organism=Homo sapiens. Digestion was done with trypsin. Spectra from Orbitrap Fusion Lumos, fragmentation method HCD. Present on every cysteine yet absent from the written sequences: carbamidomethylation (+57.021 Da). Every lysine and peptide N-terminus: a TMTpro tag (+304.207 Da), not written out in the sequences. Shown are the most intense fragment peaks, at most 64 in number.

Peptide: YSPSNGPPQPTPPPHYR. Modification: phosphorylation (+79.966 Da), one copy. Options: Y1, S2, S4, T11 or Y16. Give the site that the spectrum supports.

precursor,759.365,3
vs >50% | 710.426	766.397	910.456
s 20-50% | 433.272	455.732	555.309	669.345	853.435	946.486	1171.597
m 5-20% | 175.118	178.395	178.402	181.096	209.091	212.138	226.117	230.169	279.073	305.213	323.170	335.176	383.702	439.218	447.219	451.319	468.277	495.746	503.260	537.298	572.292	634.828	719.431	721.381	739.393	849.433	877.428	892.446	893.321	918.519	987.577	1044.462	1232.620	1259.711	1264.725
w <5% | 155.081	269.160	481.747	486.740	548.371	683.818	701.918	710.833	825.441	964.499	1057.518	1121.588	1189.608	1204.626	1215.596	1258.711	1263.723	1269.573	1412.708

Fits T11, not Y16: y6++ at 383.702, y5 at 669.345 and y6 at 766.397. Ion evidence (b4 at 739.393, b5 at 853.435 and b6 at 910.456) fits T11, not S4. Putting the modification on T11 matches b2 at 555.309, b5 at 853.435 and b6 at 910.456; putting it on S2 does not. The site turns out to be T11: YSPSNGPPQPT[Phospho]PPPHYR.

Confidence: 0.99
Fragment ions: 766.40 -> y6, 910.46 -> b6, 946.49 -> y8-H3PO4, 555.31 -> b2, 669.35 -> y5, 853.44 -> b5, 1171.60 -> y10-H3PO4, 383.70 -> y6++, 572.29 -> y4, 468.28 -> b1, 323.17 -> internal PPQ, 739.39 -> b4, 1232.62 -> b9, 634.83 -> y11-H3PO4++, 537.30 -> b2-H2O, 849.43 -> y7-H3PO4, 335.18 -> y5++, 892.45 -> b6-H2O, 175.12 -> y1, 1044.46 -> y8, 279.07 -> internal PT[Phospho], 721.38 -> b4-H2O, 226.12 -> internal PQ, 305.21 -> intact tag, 1269.57 -> y10, 825.44 -> a5, 1215.60 -> b9-NH3, 1204.63 -> a9, 155.08 -> internal GP, 683.82 -> y11++, 1412.71 -> b11-H3PO4